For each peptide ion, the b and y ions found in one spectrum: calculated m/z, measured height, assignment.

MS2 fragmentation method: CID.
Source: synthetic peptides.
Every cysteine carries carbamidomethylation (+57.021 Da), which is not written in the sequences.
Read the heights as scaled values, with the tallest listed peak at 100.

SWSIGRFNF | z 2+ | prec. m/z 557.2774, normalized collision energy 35
166.0863 12 y1
274.1186 55 b2
280.1292 7 y2
292.1530 2 y4^2
344.1823 2 b6^2
361.1506 9 b3
417.7165 8 b7^2
420.7218 5 y7^2
427.1976 12 y3
474.2347 85 b4
531.2562 8 b5
583.2987 7 y4
640.3202 41 y5
687.3573 13 b6
753.4042 21 y6
834.4257 14 b7
840.4363 100 y7
948.4686 34 b8

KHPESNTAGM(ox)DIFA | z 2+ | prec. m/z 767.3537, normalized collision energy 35
237.1234 2 y2
266.1612 4 b2
433.2118 2 b8^2
492.2565 4 b4
592.7537 18 b11^2
649.2957 100 b12^2
669.2913 3 y6
693.3315 2 b6
722.8299 87 b13^2
740.3284 2 y7
794.3792 3 b7
841.3760 1 y8
865.4163 10 b8
922.4377 2 b9
1042.4509 2 y10
1069.4731 4 b10
1184.5001 5 b11
1268.5464 15 y12
1297.5841 9 b12

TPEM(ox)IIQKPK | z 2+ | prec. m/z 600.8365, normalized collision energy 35
199.1077 8 b2
244.1656 50 y2
328.1503 12 b3
372.2605 38 y3
437.2650 12 y7^2
475.1857 12 b4
479.2573 4 b8^2
500.3191 33 y4
501.7863 33 y8^2
527.7837 17 b9^2
550.3126 100 y9^2
588.2698 33 b5
613.4032 50 y5
701.3538 29 b6
726.4872 33 y6
829.4124 33 b7
873.5226 25 y7
957.5074 46 b8
1002.5652 17 y8
1054.5602 8 b9

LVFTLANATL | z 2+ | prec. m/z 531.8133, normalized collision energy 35
213.1598 9 b2
233.1496 19 y2
304.1867 13 y3
360.2282 11 b3
418.2296 74 y4
461.2758 10 b4
489.2667 47 y5
574.3599 36 b5
602.3508 10 y6
645.3970 100 b6
703.3985 15 y7
759.4399 14 b7
830.4771 21 b8
850.4669 11 y8
931.5247 34 b9
949.5353 1 y9

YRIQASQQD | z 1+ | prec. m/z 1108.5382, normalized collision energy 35
320.1717 2 b2
390.1619 1 y3
433.2558 3 b3
548.2311 1 y5
561.3143 6 b4
632.3515 5 b5
676.2897 2 y6
719.3835 5 b6
789.3737 4 y7
847.4421 16 b7
945.4749 4 y8
975.5007 100 b8

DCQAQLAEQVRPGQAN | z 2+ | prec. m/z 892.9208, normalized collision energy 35
404.1234 1 b3
475.1606 4 b4
486.2307 58 y5
603.2191 3 b5
642.3318 96 y6
655.8442 2 y12^2
698.8355 3 b12^2
716.3032 14 b6
727.3463 1 b13^2
741.4002 18 y7
755.3920 2 y14^2
787.3403 14 b7
791.3755 9 b14^2
826.8941 30 b15^2
835.4073 9 y15^2
869.4588 19 y8
916.3829 12 b8
998.5014 17 y9
1044.4415 14 b9
1069.5385 34 y10
1143.5099 78 b10
1182.6226 10 y11
1299.6110 100 b11
1310.6812 4 y12
1381.7183 2 y13

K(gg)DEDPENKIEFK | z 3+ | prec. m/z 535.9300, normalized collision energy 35
244.1110 2 b3^2
294.1812 13 y2
301.6245 1 b4^2
358.1721 2 b2
389.7265 6 y6^2
487.2147 2 b3
502.7742 100 y8^2
560.2877 2 y9^2
592.2831 2 b9^2
602.2416 40 b4
624.8090 4 y10^2
656.8044 11 b10^2
682.3224 4 y11^2
730.3386 1 b11^2
778.4457 2 y6
828.3370 3 b6

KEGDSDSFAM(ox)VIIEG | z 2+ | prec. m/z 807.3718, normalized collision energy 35
318.1660 11 y3
360.1458 2 b7^2
430.1932 2 b4
431.2500 4 y4
517.2253 2 b5
530.3184 2 y5
542.7162 2 b10^2
592.2504 17 b11^2
632.2522 6 b6
648.7925 49 b12^2
677.3538 4 y6
705.3345 64 b13^2
719.2842 4 b7
748.3909 5 y7
769.8558 100 b14^2
866.3527 8 b8
937.3898 7 b9
982.4914 2 y9
1084.4252 10 b10
1183.4935 23 b11
1184.5504 9 y11
1296.5776 50 b12
1409.6617 21 b13

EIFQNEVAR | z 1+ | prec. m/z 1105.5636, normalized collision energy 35
345.2245 16 y3
390.2024 5 b3
474.2671 5 y4
518.2609 1 b4
588.3100 9 y5
632.3038 4 b5
716.3686 8 y6
761.3464 15 b6
860.4149 4 b7
863.4370 15 y7
931.4520 3 b8
976.5211 100 y8

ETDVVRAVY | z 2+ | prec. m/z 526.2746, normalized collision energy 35
182.0812 94 y1
231.0975 6 b2
281.1496 11 y2
346.1245 5 b3
352.1867 3 y3
386.2034 8 b7^2
435.7376 95 b8^2
445.1929 18 b4
461.7533 2 y8^2
508.2878 76 y4
544.2613 10 b5
607.3562 95 y5
700.3624 6 b6
706.4246 10 y6
771.3995 15 b7
821.4516 23 y7
870.4680 100 b8